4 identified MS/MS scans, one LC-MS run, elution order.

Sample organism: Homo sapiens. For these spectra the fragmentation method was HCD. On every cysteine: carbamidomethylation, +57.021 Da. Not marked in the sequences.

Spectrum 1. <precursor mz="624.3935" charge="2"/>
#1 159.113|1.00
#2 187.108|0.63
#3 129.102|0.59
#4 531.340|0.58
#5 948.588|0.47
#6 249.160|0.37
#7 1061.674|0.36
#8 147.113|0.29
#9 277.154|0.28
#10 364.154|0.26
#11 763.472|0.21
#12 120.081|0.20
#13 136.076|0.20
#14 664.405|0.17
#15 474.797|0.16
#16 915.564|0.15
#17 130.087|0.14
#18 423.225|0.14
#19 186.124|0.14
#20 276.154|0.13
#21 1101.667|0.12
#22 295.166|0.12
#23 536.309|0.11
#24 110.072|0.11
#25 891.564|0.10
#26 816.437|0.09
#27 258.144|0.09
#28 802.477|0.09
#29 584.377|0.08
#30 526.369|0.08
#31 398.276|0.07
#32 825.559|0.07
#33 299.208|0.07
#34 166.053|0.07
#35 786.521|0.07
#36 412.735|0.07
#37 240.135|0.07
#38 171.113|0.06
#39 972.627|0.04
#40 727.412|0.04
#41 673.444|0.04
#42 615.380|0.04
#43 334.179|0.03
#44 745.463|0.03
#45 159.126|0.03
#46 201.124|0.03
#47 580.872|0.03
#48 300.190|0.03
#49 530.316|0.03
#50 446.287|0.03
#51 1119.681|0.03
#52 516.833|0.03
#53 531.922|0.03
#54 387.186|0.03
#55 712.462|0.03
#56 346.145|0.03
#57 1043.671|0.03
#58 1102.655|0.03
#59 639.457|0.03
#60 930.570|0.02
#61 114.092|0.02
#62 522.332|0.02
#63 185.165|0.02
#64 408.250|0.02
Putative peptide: SVLGKVKIFEK, probability 99%
Matched peaks:
#1 159.113|1.00 <a2>
#2 187.108|0.63 <b2>
#3 129.102|0.59 <y1-H2O>
#4 531.340|0.58 <y9²⁺>
#5 948.588|0.47 <y8>
#6 249.160|0.37 <unknown>
#7 1061.674|0.36 <y9>
#8 147.113|0.29 <y1>
#9 277.154|0.28 <unknown>
#10 364.154|0.26 <unknown>
#11 763.472|0.21 <y6>
#12 120.081|0.20 <immonium F>
#13 136.076|0.20 <unknown>
#14 664.405|0.17 <y5>
#15 474.797|0.16 <y8²⁺>
#16 915.564|0.15 <unknown>
#17 130.087|0.14 <y1-NH3>
#18 423.225|0.14 <y3>
#19 186.124|0.14 <int(GK)>
#20 276.154|0.13 <y2>
#21 1101.667|0.12 <b10>
#22 295.166|0.12 <unknown>
#23 536.309|0.11 <y4>
#24 110.072|0.11 <unknown>
#25 891.564|0.10 <y7>
#26 816.437|0.09 <unknown>
#27 258.144|0.09 <y2-H2O>
#28 802.477|0.09 <unknown>
#29 584.377|0.08 <b6>
#30 526.369|0.08 <unknown>
#31 398.276|0.07 <int(VLGK)>
#32 825.559|0.07 <b8>
#33 299.208|0.07 <int(LGK)>
#34 166.053|0.07 <unknown>
#35 786.521|0.07 <unknown>
#36 412.735|0.07 <unknown>
#37 240.135|0.07 <unknown>
#38 171.113|0.06 <int(LG)>
#39 972.627|0.04 <b9>
#40 727.412|0.04 <unknown>
#41 673.444|0.04 <unknown>
#42 615.380|0.04 <precursor-H2O²⁺>
#43 334.179|0.03 <unknown>
#44 745.463|0.03 <y6-H2O>
#45 159.126|0.03 <unknown>
#46 201.124|0.03 <unknown>
#47 580.872|0.03 <y10²⁺>
#48 300.190|0.03 <b3>
#49 530.316|0.03 <unknown>
#50 446.287|0.03 <y7²⁺>
#51 1119.681|0.03 <unknown>
#52 516.833|0.03 <unknown>
#53 531.922|0.03 <unknown>
#54 387.186|0.03 <unknown>
#55 712.462|0.03 <unknown>
#56 346.145|0.03 <unknown>
#57 1043.671|0.03 <y9-H2O>
#58 1102.655|0.03 <unknown>
#59 639.457|0.03 <unknown>
#60 930.570|0.02 <y8-H2O>
#61 114.092|0.02 <unknown>
#62 522.332|0.02 <y9-H2O²⁺>
#63 185.165|0.02 <unknown>
#64 408.250|0.02 <unknown>

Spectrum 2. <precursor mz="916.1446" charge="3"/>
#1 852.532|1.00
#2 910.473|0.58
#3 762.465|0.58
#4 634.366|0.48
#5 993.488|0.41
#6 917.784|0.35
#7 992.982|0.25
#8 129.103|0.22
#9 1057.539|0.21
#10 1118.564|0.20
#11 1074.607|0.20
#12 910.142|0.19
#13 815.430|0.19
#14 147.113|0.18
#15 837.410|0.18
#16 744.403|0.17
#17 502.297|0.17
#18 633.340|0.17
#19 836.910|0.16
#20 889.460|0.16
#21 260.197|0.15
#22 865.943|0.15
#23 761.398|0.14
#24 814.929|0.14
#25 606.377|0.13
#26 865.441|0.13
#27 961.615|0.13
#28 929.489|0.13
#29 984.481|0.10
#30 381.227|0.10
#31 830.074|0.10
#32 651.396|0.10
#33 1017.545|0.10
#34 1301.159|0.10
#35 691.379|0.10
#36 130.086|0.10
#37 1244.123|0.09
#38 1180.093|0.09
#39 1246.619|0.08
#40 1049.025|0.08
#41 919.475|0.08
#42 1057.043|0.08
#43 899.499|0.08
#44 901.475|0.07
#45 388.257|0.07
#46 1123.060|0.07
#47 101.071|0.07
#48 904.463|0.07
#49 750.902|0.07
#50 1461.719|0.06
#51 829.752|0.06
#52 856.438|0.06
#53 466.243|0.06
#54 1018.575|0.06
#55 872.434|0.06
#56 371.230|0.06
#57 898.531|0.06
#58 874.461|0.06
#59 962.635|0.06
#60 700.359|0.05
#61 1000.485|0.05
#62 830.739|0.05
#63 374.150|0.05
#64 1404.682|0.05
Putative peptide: [-17.0265]-QLRGPVKPTGGPGGGGTQTQQQMNQLK, probability 99%
Matched peaks:
#1 852.532|1.00 <unknown>
#2 910.473|0.58 <precursor-NH3³⁺>
#3 762.465|0.58 <b7>
#4 634.366|0.48 <b6>
#5 993.488|0.41 <y20²⁺ 13C>
#6 917.784|0.35 <unknown>
#7 992.982|0.25 <y20²⁺>
#8 129.103|0.22 <y1-H2O>
#9 1057.539|0.21 <b22²⁺>
#10 1118.564|0.20 <y9>
#11 1074.607|0.20 <b11>
#12 910.142|0.19 <precursor-H2O³⁺>
#13 815.430|0.19 <b18²⁺ 13C>
#14 147.113|0.18 <y1>
#15 837.410|0.18 <y16²⁺ 13C>
#16 744.403|0.17 <unknown>
#17 502.297|0.17 <y4>
#18 633.340|0.17 <y5>
#19 836.910|0.16 <y16²⁺>
#20 889.460|0.16 <y7>
#21 260.197|0.15 <y2>
#22 865.943|0.15 <b19²⁺ 13C>
#23 761.398|0.14 <y6>
#24 814.929|0.14 <b18²⁺>
#25 606.377|0.13 <a6>
#26 865.441|0.13 <b19²⁺>
#27 961.615|0.13 <unknown>
#28 929.489|0.13 <b20²⁺>
#29 984.481|0.10 <y20-NH3²⁺>
#30 381.227|0.10 <b3>
#31 830.074|0.10 <unknown>
#32 651.396|0.10 <unknown>
#33 1017.545|0.10 <unknown>
#34 1301.159|0.10 <unknown>
#35 691.379|0.10 <b16-H2O²⁺>
#36 130.086|0.10 <y1-NH3>
#37 1244.123|0.09 <b25²⁺>
#38 1180.093|0.09 <b24²⁺>
#39 1246.619|0.08 <y10>
#40 1049.025|0.08 <b22-NH3²⁺>
#41 919.475|0.08 <unknown>
#42 1057.043|0.08 <y21²⁺>
#43 899.499|0.08 <unknown>
#44 901.475|0.07 <unknown>
#45 388.257|0.07 <y3>
#46 1123.060|0.07 <b23²⁺>
#47 101.071|0.07 <immonium Q>
#48 904.463|0.07 <unknown>
#49 750.902|0.07 <b17²⁺>
#50 1461.719|0.06 <y13>
#51 829.752|0.06 <unknown>
#52 856.438|0.06 <b19-H2O²⁺>
#53 466.243|0.06 <unknown>
#54 1018.575|0.06 <unknown>
#55 872.434|0.06 <y7-NH3>
#56 371.230|0.06 <y3-NH3>
#57 898.531|0.06 <unknown>
#58 874.461|0.06 <unknown>
#59 962.635|0.06 <unknown>
#60 700.359|0.05 <unknown>
#61 1000.485|0.05 <y8-NH3>
#62 830.739|0.05 <unknown>
#63 374.150|0.05 <int(QMN)>
#64 1404.682|0.05 <y12>

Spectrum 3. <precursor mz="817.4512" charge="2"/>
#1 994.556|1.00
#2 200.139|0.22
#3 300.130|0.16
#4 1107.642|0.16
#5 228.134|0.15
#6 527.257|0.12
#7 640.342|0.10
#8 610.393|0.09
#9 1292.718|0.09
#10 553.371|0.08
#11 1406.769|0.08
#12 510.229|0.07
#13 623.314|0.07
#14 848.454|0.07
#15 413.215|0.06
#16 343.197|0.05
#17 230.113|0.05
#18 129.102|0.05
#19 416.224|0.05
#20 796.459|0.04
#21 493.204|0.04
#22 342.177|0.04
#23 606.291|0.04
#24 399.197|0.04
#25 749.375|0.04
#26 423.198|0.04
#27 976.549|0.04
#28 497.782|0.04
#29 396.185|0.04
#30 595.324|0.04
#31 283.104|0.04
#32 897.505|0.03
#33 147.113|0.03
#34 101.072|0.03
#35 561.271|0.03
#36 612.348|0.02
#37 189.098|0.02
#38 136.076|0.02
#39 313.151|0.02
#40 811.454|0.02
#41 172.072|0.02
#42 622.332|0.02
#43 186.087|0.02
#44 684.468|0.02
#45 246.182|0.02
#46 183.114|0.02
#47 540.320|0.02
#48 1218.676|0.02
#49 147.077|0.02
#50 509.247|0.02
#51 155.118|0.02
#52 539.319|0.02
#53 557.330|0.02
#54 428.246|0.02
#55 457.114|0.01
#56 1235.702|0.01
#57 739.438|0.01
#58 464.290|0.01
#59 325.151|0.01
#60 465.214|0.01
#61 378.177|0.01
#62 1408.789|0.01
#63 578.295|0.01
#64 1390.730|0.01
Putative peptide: NINGQIPTGEGPPLVK, probability 99%
Matched peaks:
#1 994.556|1.00 <y10>
#2 200.139|0.22 <a2>
#3 300.130|0.16 <int(NGQ)>
#4 1107.642|0.16 <y11>
#5 228.134|0.15 <b2>
#6 527.257|0.12 <b5>
#7 640.342|0.10 <b6>
#8 610.393|0.09 <y6>
#9 1292.718|0.09 <y13>
#10 553.371|0.08 <y5>
#11 1406.769|0.08 <y14>
#12 510.229|0.07 <b5-NH3>
#13 623.314|0.07 <b6-NH3>
#14 848.454|0.07 <unknown>
#15 413.215|0.06 <int(INGQ)>
#16 343.197|0.05 <unknown>
#17 230.113|0.05 <unknown>
#18 129.102|0.05 <y1-H2O>
#19 416.224|0.05 <unknown>
#20 796.459|0.04 <y8>
#21 493.204|0.04 <unknown>
#22 342.177|0.04 <b3>
#23 606.291|0.04 <unknown>
#24 399.197|0.04 <b4>
#25 749.375|0.04 <unknown>
#26 423.198|0.04 <unknown>
#27 976.549|0.04 <y10-H2O>
#28 497.782|0.04 <y10²⁺>
#29 396.185|0.04 <unknown>
#30 595.324|0.04 <unknown>
#31 283.104|0.04 <unknown>
#32 897.505|0.03 <y9>
#33 147.113|0.03 <y1>
#34 101.072|0.03 <immonium Q>
#35 561.271|0.03 <unknown>
#36 612.348|0.02 <a6>
#37 189.098|0.02 <unknown>
#38 136.076|0.02 <unknown>
#39 313.151|0.02 <unknown>
#40 811.454|0.02 <unknown>
#41 172.072|0.02 <int(NG)>
#42 622.332|0.02 <b6-H2O>
#43 186.087|0.02 <int(GQ)>
#44 684.468|0.02 <unknown>
#45 246.182|0.02 <y2>
#46 183.114|0.02 <unknown>
#47 540.320|0.02 <unknown>
#48 1218.676|0.02 <y12-NH3>
#49 147.077|0.02 <unknown>
#50 509.247|0.02 <b5-H2O>
#51 155.118|0.02 <unknown>
#52 539.319|0.02 <unknown>
#53 557.330|0.02 <unknown>
#54 428.246|0.02 <unknown>
#55 457.114|0.01 <unknown>
#56 1235.702|0.01 <y12>
#57 739.438|0.01 <y7>
#58 464.290|0.01 <unknown>
#59 325.151|0.01 <b3-NH3>
#60 465.214|0.01 <unknown>
#61 378.177|0.01 <unknown>
#62 1408.789|0.01 <unknown>
#63 578.295|0.01 <unknown>
#64 1390.730|0.01 <unknown>

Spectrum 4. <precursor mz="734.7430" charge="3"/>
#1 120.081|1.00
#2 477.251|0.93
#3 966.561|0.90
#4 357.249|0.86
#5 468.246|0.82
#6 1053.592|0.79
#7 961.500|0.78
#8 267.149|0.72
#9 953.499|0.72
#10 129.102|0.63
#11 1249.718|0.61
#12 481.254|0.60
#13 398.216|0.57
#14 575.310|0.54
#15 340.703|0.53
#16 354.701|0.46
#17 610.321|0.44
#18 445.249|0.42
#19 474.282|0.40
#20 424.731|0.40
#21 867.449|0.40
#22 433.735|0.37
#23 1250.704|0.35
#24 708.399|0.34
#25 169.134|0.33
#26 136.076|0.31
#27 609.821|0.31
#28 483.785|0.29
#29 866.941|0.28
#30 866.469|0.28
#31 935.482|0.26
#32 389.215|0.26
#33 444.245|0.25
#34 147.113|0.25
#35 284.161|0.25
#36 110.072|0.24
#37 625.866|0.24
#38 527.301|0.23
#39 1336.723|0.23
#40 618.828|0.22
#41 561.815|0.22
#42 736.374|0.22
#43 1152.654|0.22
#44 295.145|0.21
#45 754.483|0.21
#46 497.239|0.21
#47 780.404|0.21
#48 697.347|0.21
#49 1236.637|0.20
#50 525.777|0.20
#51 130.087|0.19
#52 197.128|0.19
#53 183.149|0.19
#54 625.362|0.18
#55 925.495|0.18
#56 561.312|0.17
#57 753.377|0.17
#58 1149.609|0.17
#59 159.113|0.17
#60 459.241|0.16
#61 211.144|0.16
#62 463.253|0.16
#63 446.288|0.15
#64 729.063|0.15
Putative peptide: FRGIPHSASPVSPDGVQIPLK, probability 99%
Matched peaks:
#1 120.081|1.00 <immonium F>
#2 477.251|0.93 <b9²⁺>
#3 966.561|0.90 <y9>
#4 357.249|0.86 <y3>
#5 468.246|0.82 <b9-H2O²⁺>
#6 1053.592|0.79 <y10>
#7 961.500|0.78 <unknown>
#8 267.149|0.72 <unknown>
#9 953.499|0.72 <b9>
#10 129.102|0.63 <y1-H2O>
#11 1249.718|0.61 <y12>
#12 481.254|0.60 <unknown>
#13 398.216|0.57 <b7²⁺>
#14 575.310|0.54 <b11²⁺>
#15 340.703|0.53 <unknown>
#16 354.701|0.46 <b6²⁺>
#17 610.321|0.44 <b12-NH3²⁺>
#18 445.249|0.42 <unknown>
#19 474.282|0.40 <b4>
#20 424.731|0.40 <b8-H2O²⁺>
#21 867.449|0.40 <b17²⁺ 13C>
#22 433.735|0.37 <b8²⁺>
#23 1250.704|0.35 <unknown>
#24 708.399|0.34 <b6>
#25 169.134|0.33 <int(PV-CO)>
#26 136.076|0.31 <unknown>
#27 609.821|0.31 <b12-H2O²⁺>
#28 483.785|0.29 <y9²⁺>
#29 866.941|0.28 <b17²⁺>
#30 866.469|0.28 <b8>
#31 935.482|0.26 <b9-H2O>
#32 389.215|0.26 <b7-H2O²⁺>
#33 444.245|0.25 <unknown>
#34 147.113|0.25 <y1>
#35 284.161|0.25 <int(SPV)>
#36 110.072|0.24 <immonium H>
#37 625.866|0.24 <y12²⁺ 13C>
#38 527.301|0.23 <y10²⁺>
#39 1336.723|0.23 <unknown>
#40 618.828|0.22 <b12²⁺>
#41 561.815|0.22 <unknown>
#42 736.374|0.22 <unknown>
#43 1152.654|0.22 <y11>
#44 295.145|0.21 <unknown>
#45 754.483|0.21 <y7>
#46 497.239|0.21 <int(PDGVQ)>
#47 780.404|0.21 <unknown>
#48 697.347|0.21 <unknown>
#49 1236.637|0.20 <b12>
#50 525.777|0.20 <b10²⁺>
#51 130.087|0.19 <y1-NH3>
#52 197.128|0.19 <int(PV)>
#53 183.149|0.19 <int(IP-CO)>
#54 625.362|0.18 <y12²⁺>
#55 925.495|0.18 <a9>
#56 561.312|0.17 <unknown>
#57 753.377|0.17 <b15²⁺>
#58 1149.609|0.17 <b11>
#59 159.113|0.17 <unknown>
#60 459.241|0.16 <unknown>
#61 211.144|0.16 <int(IP)>
#62 463.253|0.16 <unknown>
#63 446.288|0.15 <a4>
#64 729.063|0.15 <precursor-NH3³⁺>